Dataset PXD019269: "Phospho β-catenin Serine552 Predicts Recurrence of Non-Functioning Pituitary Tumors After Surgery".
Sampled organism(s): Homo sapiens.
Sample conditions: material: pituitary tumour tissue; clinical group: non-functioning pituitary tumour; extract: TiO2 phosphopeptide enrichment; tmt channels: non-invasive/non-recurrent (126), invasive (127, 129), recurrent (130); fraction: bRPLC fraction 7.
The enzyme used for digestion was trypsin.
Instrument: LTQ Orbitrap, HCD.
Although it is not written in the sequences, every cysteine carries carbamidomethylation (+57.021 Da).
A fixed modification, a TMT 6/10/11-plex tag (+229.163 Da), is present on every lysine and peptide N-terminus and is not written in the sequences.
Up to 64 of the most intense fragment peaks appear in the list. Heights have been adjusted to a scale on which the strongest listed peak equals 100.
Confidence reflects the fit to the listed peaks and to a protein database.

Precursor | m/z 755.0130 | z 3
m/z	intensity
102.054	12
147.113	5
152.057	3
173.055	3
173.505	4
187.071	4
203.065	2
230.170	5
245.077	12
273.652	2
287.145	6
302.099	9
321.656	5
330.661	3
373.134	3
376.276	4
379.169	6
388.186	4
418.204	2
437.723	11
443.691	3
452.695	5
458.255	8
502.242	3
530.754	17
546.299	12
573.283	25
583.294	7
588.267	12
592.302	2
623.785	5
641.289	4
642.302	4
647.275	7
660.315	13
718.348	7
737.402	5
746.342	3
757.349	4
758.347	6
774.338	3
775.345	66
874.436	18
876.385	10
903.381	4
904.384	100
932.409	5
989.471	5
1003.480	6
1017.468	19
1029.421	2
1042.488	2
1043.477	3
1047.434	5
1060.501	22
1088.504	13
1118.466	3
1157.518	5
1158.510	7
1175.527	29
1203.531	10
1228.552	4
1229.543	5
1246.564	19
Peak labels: none
Proposed peptide: unassigned
Measured neutral mass: 2262.017 Da